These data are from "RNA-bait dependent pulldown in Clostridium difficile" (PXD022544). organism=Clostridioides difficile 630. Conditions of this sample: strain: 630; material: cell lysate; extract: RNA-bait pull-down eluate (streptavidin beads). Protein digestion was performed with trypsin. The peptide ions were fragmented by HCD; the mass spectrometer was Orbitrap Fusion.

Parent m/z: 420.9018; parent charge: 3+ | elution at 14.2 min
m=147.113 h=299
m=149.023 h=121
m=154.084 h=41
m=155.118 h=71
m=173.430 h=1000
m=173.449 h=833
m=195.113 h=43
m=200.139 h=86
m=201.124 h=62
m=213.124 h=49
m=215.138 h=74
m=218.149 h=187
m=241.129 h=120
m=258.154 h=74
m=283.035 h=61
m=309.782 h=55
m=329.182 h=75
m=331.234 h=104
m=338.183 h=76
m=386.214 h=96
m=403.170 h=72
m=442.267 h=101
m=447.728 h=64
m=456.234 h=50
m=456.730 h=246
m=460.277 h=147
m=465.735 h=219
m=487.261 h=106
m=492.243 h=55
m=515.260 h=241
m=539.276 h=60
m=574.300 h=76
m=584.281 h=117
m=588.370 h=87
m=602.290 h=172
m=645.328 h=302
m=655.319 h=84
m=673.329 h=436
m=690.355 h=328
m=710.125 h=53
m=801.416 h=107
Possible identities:
1) TRQESAKELAK, probability 0.99
Chemical formula: C52H93N17O19 | Calculated mass: 1259.6834 Da | Matched intensity: 52% | Bond coverage: 9 of 10 | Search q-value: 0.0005 | Taxon: Clostridioides difficile | Measured neutral mass: 1259.684 Da | Residues whose order the peaks leave open: T1-R2
Fragment assignments:
147.113  y1
200.139  y2-H2O
201.124  y2-NH3
218.149  y2
241.129  b2-NH3
258.154  b2
329.182  AKE internal
331.234  y3
386.214  b3
442.267  y4-H2O
456.730  b8-H2O++
460.277  y4
465.735  b8++
487.261  a4
515.260  b4
584.281  b5-H2O
588.370  y5
602.290  b5
645.328  a6
655.319  b6-H2O
673.329  b6
801.416  b7